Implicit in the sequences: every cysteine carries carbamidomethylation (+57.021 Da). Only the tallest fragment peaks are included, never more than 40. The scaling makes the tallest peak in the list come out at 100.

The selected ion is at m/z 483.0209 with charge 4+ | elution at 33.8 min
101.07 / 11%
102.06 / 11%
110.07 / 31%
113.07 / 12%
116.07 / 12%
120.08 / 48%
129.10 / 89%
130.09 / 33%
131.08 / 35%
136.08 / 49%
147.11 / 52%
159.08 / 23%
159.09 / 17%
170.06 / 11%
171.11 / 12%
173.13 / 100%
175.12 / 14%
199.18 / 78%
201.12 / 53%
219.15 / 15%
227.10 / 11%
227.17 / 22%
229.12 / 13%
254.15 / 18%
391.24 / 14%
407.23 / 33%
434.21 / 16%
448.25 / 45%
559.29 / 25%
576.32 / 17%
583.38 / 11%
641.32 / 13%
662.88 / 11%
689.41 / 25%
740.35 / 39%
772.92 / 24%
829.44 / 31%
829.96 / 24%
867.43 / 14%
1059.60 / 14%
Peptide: ASILGYHKQEILQGPFK [confident, 99%]
Chemical formula: C90H141N23O24; Explained intensity: 77%; Cleavages seen: 10 of 16; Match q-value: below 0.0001; Observed mass: 1928.054 Da
Marked peaks: internal SI-CO 173.13, y1-H2O 129.10, internal IL-CO 199.18, internal SI 201.12, y1 147.11, imm. Y 136.08, imm. F 120.08, y4 448.25, a2 131.08, y1-NH3 130.09, imm. H 110.07, y14++ 829.44, y6 689.41, y5-NH3 559.29, y13++ 772.92, b2 159.08, internal IL 227.17, b3-H2O 254.15, y5 576.32, y3 391.24, y9 1059.60, internal LG 171.11, imm. E 102.06, y11++ 662.88, imm. Q 101.07

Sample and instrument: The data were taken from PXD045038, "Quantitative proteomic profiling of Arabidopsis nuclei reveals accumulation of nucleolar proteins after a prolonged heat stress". The biological source of the sample is Arabidopsis thaliana. Proteins were digested with trypsin. Mass spectrometer used: Q Exactive Plus.